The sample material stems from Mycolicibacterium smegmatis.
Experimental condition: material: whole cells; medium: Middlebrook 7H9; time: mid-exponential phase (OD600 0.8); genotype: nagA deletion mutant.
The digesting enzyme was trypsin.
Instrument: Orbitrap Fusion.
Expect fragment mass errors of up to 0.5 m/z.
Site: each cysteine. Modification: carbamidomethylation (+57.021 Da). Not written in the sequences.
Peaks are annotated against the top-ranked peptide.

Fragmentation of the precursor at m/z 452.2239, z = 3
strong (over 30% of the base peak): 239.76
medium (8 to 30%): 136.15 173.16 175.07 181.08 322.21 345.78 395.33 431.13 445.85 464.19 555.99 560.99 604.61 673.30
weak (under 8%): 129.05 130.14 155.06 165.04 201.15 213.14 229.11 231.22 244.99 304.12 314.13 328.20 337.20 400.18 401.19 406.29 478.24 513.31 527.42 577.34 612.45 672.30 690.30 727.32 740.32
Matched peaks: 136.15 (imm(Y)); 175.07 (y1); 239.76 (y3(2+)); 244.99 (b2); 345.78 (y5(2+)); 395.33 (y6(2+)); 445.85 (y7(2+)); 478.24 (y3); 527.42 (y8(2+)); 555.99 (y9(2+)); 604.61 (y10(2+)); 673.30 (y5-NH3); 690.30 (y5)
Sequence: M[Oxidation]PGYTVPDFRR [0.99]
PTMs: oxidation on M1; Molecular formula: C60H91N17O17S; Calculated mass: 1353.6500 Da; Precursor error: -0.1 ppm; Explained intensity: 57%; Bonds covered: 8 of 10; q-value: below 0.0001; From protein: Acyl-acyl-carrier protein desaturase DesA1 (des, I7FL78); Order not shown by the fragments: P7-D8, F9-R10